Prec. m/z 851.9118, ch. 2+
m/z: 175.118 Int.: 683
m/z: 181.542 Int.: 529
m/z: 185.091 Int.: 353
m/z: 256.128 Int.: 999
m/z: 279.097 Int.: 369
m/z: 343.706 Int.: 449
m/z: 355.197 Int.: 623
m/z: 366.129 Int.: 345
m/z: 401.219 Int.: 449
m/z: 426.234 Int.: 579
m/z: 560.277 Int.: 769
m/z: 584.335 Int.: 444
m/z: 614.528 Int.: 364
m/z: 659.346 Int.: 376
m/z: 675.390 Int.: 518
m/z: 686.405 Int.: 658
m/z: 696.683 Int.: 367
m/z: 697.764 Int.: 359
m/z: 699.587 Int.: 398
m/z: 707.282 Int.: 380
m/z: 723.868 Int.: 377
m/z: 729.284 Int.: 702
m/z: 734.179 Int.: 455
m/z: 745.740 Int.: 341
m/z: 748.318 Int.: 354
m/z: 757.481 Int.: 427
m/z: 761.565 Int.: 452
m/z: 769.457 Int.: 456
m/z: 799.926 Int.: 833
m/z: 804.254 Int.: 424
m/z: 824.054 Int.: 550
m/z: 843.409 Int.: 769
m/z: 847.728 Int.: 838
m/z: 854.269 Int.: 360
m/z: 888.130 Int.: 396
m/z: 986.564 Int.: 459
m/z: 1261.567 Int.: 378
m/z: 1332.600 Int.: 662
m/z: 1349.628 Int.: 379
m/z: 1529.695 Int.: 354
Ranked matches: {"[Acetyl]-AAAVAMETDDAGNRLR": "90%"}
Modifications: acetylation on the N-terminus
Theoretical neutral mass: 1701.8104 Da
Precursor mass error: -0.8 ppm
Matched intensity: 20%
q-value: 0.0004
Protein: Mediator of RNA polymerase II transcription subunit 31 (MED31, Q9Y3C7)
Protein positions: 2-17
Peaks accounted for: 175.118: y1, 686.405: y6, 185.091: b2, 256.128: b3, 355.197: b4, 426.234: b5

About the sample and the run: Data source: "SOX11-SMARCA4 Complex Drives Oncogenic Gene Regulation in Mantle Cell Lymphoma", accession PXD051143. The sample comes from Homo sapiens. Sample conditions: strain: JVM2; material: nuclear protein extract; genotype: BioID2-SOX11 fusion; treatment: doxycycline 0.1 ug/mL and biotin 50 uM; time: 24 h; extract: streptavidin pull-down of biotinylated proteins. Proteins were cut into peptides with trypsin. Instrument: Orbitrap Fusion Lumos, HCD.